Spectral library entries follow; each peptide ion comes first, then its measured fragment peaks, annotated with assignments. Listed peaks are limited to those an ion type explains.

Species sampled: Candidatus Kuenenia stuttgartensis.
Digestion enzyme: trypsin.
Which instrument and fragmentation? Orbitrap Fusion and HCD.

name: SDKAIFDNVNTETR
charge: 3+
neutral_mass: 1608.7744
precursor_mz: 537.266
mz_array: [120.082,175.120,230.079,231.099,263.104,276.168,301.650,313.152,331.163,377.148,384.190,402.201,405.212,487.290,506.260,515.286,602.293,603.277,620.304,662.355,702.345,719.373,777.382,833.417,873.418,874.401,891.426]
intensity_array: [166,72,41,150,52,254,41,33,43,43,80,170,114,44,306,229,151,264,999,94,33,104,146,43,40,69,225]
assignment: ["imm(F)","y_1","int DN","int TE","int FD","y_2","y_5-H2O++","b_3-H2O","b_3","int FDN","b_4-H2O","b_4","y_3","a_5","y_4","b_5","y_5-H2O","y_5-NH3","y_5","b_6","y_6-NH3","y_6","b_7","y_7","b_8-H2O","b_8-NH3","b_8"]
Posterior probability: 0.99

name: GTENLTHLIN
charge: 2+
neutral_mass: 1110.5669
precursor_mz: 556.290
mz_array: [131.082,133.062,141.067,159.077,226.084,229.120,239.115,244.094,246.146,251.152,270.110,352.200,364.236,368.176,424.719,465.284,466.243,496.291,515.248,579.328,580.310,597.339,692.413,710.423,725.362,735.345,736.331,753.357,807.440,824.467,838.447,848.431,849.413,866.441,935.500,936.483,951.531,953.510,961.515,979.526]
intensity_array: [264,999,251,279,70,122,171,74,114,149,161,349,61,99,71,227,95,163,66,234,61,231,143,80,69,97,96,271,67,193,201,157,139,792,62,58,61,111,61,229]
assignment: ["a_2","y_1","b_2-H2O","b_2","int EN-H2O","y_2-NH3","int TH","int EN","y_2","int HL","b_3-H2O","int LTH","int HLI","b_7-H2O++","b_8-H2O++","int LTHL","int NLTH","y_4","b_5","y_5-H2O","y_5-NH3","y_5","y_6-H2O","y_6","a_7","b_7-H2O","b_7-NH3","b_7","y_7-NH3","y_7","a_8","b_8-H2O","b_8-NH3","b_8","y_8-H2O","y_8-NH3","a_9","y_8","b_9-H2O","b_9"]
Posterior probability: 0.99

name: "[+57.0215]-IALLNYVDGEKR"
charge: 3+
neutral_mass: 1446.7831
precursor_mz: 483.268
mz_array: [136.076,143.119,157.134,175.120,185.129,199.182,214.156,227.177,228.135,242.151,245.144,250.120,278.115,298.214,302.658,303.215,341.220,355.236,377.184,391.200,412.258,433.724,468.320,489.280,490.745,504.284,538.774,547.288,554.369,582.364,586.297,587.281,603.830,604.308,639.349,685.367,703.377,745.428,866.441,963.457,980.484,1076.542,1093.568]
intensity_array: [264,999,114,137,115,153,330,72,103,267,34,92,43,22,25,193,93,203,22,43,20,52,74,357,118,27,22,104,22,90,35,43,65,622,33,21,424,78,277,82,392,39,118]
assignment: ["imm(Y)","a_1","int AL-CO","y_1","int AL","int LL-CO","a_2","int LL","int LN","b_2","y_4++","int NY-CO","int NY","int ALL","y_5++","y_2","int LLN","b_3","int NYV","int LNY","int ALLN","y_7++","b_4","y_4","y_8++","int LLNY","y_9-NH3++","y_9++","a_5","b_5","y_5-H2O","y_5-NH3","y_10++","y_5","y_11++","y_6-H2O","y_6","b_6","y_7","y_8-NH3","y_8","y_9-NH3","y_9"]
Posterior probability: 0.90